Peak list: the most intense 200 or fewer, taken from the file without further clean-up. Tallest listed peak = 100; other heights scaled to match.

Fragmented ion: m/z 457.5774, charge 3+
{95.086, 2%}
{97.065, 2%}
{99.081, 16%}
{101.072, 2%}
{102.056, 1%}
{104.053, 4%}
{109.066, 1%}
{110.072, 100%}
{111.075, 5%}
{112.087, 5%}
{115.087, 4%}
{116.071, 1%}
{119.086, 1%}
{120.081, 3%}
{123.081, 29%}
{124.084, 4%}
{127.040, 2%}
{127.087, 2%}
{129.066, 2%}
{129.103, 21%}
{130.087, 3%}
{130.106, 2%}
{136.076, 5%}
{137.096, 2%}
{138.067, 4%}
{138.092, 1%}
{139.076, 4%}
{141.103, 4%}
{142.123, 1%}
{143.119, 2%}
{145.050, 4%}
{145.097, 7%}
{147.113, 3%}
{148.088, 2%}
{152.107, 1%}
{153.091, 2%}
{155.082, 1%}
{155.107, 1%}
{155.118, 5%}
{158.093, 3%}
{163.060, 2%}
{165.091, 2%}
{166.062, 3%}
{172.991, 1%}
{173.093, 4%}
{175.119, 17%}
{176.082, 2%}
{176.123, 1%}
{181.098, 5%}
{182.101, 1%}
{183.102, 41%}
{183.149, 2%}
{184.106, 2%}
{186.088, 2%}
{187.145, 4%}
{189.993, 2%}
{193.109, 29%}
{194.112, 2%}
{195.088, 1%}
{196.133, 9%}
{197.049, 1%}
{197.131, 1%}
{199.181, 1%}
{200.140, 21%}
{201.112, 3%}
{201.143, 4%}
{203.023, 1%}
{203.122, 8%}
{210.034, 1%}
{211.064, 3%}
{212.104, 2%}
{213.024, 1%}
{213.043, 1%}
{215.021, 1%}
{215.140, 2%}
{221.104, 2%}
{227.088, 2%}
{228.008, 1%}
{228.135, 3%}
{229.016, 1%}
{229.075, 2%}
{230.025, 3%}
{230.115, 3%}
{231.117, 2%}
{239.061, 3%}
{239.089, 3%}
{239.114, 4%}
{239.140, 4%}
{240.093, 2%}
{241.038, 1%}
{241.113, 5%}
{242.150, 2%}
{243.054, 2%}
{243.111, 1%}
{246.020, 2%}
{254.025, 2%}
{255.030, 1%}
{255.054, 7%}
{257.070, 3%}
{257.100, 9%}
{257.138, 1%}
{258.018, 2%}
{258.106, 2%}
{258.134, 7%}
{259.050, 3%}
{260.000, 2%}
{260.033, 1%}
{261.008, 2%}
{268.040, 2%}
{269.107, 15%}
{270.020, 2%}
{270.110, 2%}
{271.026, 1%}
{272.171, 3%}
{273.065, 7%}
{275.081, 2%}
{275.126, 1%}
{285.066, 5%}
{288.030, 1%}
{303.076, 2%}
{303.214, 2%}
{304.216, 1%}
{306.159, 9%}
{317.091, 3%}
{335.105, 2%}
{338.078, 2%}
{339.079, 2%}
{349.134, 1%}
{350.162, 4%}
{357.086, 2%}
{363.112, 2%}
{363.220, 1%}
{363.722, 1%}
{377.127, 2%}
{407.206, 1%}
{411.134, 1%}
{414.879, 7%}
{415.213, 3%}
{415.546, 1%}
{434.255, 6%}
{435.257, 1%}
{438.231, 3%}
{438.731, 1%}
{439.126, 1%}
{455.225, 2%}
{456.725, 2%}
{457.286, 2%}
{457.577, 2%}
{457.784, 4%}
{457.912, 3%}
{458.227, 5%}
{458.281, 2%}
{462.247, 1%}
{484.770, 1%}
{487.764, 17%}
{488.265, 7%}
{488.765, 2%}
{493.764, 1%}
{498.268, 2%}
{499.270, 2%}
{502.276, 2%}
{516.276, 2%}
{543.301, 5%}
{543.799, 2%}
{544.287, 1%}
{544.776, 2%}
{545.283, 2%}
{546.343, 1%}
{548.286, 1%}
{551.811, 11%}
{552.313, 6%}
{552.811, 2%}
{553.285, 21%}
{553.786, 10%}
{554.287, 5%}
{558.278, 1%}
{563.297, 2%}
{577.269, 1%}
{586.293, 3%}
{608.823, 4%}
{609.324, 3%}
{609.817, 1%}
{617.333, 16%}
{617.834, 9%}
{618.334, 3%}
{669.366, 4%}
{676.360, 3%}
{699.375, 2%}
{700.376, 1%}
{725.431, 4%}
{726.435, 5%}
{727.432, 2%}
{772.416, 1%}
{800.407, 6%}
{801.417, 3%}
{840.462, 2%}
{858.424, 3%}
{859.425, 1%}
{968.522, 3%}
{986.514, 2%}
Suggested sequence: HMVGNRIEMRK
Reliability: near certain
Other possibilities: nothing close
Theoretical neutral mass: 1369.7071 Da
Matched intensity: 30%
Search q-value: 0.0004
Order taken from the database: G4-I7
Fragment matches: y1 147.113, y2 303.214, y3 434.255, y4 563.297, y8²⁺ 502.276, y9²⁺ 551.811, y10²⁺ 617.333, b2 269.107, y1-H2O 129.103, y1-NH3 130.087, y4-H2O 545.283, y8-NH3 986.514, y8-NH3²⁺ 493.764, y9-NH3²⁺ 543.301, y10-NH3²⁺ 608.823, b3-H2O 350.162, a2 241.113, precursor³⁺ 457.577, Imm-E 102.056, Imm-M 104.053, Imm-H 110.072, Imm-R-NH3 112.087, Imm-H M+1 111.075, y1-H2O M+1 130.106, b2 M+1 270.110, y2 M+1 304.216, y3 M+1 435.257, precursor³⁺ M+1 457.912, y9-NH3²⁺ M+1 543.799, y9²⁺ M+1 552.313, y9²⁺ M+2 552.811, y10-NH3²⁺ M+1 609.324, y10²⁺ M+1 617.834, y10²⁺ M+2 618.334

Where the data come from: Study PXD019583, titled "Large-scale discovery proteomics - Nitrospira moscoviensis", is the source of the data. The biological source of the sample is Nitrospira moscoviensis. Sample details: strain: M-1; genome: NZ_CP011801.1; material: cells; medium: NOB mineral salts medium with nitrite; setting: membrane bioreactor, steady state; extract: membrane protein fraction (DDM solubilised). The sample was digested using trypsin. The mass spectrometer was Q Exactive.